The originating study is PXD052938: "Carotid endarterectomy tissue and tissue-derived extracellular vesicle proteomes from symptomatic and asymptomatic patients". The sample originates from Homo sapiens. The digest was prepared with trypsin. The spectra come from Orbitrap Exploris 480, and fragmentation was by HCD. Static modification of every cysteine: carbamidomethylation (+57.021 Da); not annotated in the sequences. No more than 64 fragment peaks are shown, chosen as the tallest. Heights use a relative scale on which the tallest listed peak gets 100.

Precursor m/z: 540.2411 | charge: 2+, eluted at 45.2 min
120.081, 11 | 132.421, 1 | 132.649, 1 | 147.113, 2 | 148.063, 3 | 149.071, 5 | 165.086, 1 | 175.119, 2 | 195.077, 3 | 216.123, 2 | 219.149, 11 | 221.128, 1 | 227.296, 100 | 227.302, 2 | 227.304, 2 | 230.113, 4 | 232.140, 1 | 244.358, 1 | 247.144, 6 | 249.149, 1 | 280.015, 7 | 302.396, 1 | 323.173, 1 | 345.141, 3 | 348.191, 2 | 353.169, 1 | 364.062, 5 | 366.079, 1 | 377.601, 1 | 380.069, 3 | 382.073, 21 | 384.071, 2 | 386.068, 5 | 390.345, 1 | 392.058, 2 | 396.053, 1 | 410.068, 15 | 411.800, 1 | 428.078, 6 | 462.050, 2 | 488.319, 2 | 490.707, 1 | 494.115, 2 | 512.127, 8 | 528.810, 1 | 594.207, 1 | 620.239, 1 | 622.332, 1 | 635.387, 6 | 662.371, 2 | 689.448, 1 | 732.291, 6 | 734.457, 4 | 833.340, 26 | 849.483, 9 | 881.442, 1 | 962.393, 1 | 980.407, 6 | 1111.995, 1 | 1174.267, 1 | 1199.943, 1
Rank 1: VFDIFM[+15.9949]YE (firm, 98%)
PTMs: oxidation on M6
Molecular formula: C52H70N8O15S
Matched intensity: 20%
Backbone bonds with an ion: 3 of 7
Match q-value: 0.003
Protein: EVI5-like protein (EVI5L, Q96CN4)
Residues: 292-299
Taxon: Homo sapiens
Observed mass: 1078.468 Da
Termini: one end was not made by the enzyme
Order not shown by the fragments: D3-Y7
Peak labels:
120.081  imm. F
148.063  y_1+
219.149  a_2+
247.144  b_2+
833.340  y_6+
962.393  y_7-H2O+
980.407  y_7+